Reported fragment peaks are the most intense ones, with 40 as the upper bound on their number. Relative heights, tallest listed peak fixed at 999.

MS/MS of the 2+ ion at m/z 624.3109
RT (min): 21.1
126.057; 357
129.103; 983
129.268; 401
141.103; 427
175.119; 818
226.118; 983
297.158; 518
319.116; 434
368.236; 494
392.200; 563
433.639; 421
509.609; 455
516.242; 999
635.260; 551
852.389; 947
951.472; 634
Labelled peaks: 175.119 -> y1; 516.242 -> y4; 852.389 -> y7; 951.472 -> y8; 226.118 -> b3; 297.158 -> b4; 141.103 -> a2
Sequence: APGAVAQHPEDR
P(correct): 85%
Not ruled out: other (15%)
Modifications: none; Chemical formula: C52H82N18O18; Mass error: +1.4 ppm; Share of listed intensity explained: 53%; Backbone bonds with an ion: 5 of 11; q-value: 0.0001; Precursor neutral mass: 1246.607 Da; Order not shown by the fragments: A1-G3, A6-H8, P9-D11

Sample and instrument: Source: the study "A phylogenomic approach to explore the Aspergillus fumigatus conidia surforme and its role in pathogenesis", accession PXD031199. Sample conditions: material: conidial surface peptides (trypsin shaving); medium: potato dextrose agar. The protease used was trypsin. Acquired on Q Exactive HF.